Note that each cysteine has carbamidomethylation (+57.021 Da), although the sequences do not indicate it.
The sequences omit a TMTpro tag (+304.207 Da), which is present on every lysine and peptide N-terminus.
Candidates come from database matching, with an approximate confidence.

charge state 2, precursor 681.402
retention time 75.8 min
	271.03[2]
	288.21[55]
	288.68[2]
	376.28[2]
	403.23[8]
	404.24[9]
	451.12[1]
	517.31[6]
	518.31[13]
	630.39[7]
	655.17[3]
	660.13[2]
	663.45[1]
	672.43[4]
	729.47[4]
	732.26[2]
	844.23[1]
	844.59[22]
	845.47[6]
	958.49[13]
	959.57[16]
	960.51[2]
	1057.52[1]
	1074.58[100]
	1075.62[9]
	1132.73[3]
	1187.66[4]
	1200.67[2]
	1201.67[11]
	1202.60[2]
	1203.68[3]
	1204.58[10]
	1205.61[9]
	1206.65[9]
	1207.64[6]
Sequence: VLIVDDDIR
Confidence: 0.99
Other possibilities: none in contention
Formula: C54[13C]7H105N13[15N]2O19 | Share of listed intensity explained: 79% | Bond coverage: 8 of 8 | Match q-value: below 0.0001 | Measured neutral mass: 1360.789 Da | Order not shown by the fragments: none
Fragment ions: y2 at 288.21 | a1 at 376.28 | y3 at 403.23 | b1 at 404.24 | b2 at 517.31 | y4 at 518.31 | b3 at 630.39 | parent-H2O^2 at 672.43 | b4 at 729.47 | y6 at 732.26 | b5 at 844.59 | y8 at 958.49 | b6 at 959.57 | b6 iso1 at 960.51 | b7 at 1074.58 | b7 iso1 at 1075.62 | b8 at 1187.66

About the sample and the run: Sample origin: Streptomyces formicae. The proteins were cleaved with trypsin. Instrument and fragmentation method: Orbitrap Eclipse, CID. Expect fragment mass errors of up to 0.5 m/z.